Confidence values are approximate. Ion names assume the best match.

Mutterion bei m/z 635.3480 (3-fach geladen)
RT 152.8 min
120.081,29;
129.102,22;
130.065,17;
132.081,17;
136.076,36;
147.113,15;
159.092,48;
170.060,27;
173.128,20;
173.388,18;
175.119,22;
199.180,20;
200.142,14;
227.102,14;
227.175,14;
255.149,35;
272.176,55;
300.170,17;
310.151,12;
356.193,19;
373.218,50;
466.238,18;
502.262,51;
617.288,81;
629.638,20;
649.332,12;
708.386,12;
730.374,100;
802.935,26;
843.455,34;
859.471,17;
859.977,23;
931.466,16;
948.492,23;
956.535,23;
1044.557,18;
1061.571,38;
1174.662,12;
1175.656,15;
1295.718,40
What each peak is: y1 +R 175.119 | y3 +PT 373.218 | y4 +E 502.262 | y5 +D 617.288 | y6 +L 730.374 | y7 +I 843.455 | y8 +L 956.535 | y11 +PEL 1295.718 | y14^2 +ATH 802.935 | y15^2 +L 859.471 | b2 +WL 300.170 | b8 948.492 | b9 +L 1061.571 | b10 +I 1174.662 | y3-17 356.193 | a2 272.176 | internal-LL-28 199.180 | internal-PE 227.102 | internal-LL 227.175 | internal-ATH 310.151 | imm W 159.092 | y15^2 isotope 859.977 | b10 isotope 1175.656
First choice: WLATHPELLILDEPTR (0.99)
Modified residues: none | Precursor error: +1.0 ppm | Backbone bonds with an ion: 10 of 15 | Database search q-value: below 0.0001 | Order taken from the database: A3-H5, P6-L8, P14-T15

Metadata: Label-free metaproteomics of stool microbes from healthy volunteers and ulcerative colitis patients, run in parallel with 16S rRNA sequencing, to find proteins differing between the groups. A subset of samples was also enriched with a biotinylated fluorophosphonate probe to profile active serine hydrolases. Recorded for this sample: organism: human gut microbiota; material: fecal microbes (stool). Peptides were produced with trypsin as the protease. Precursors were fragmented using HCD; instrument: Orbitrap Fusion.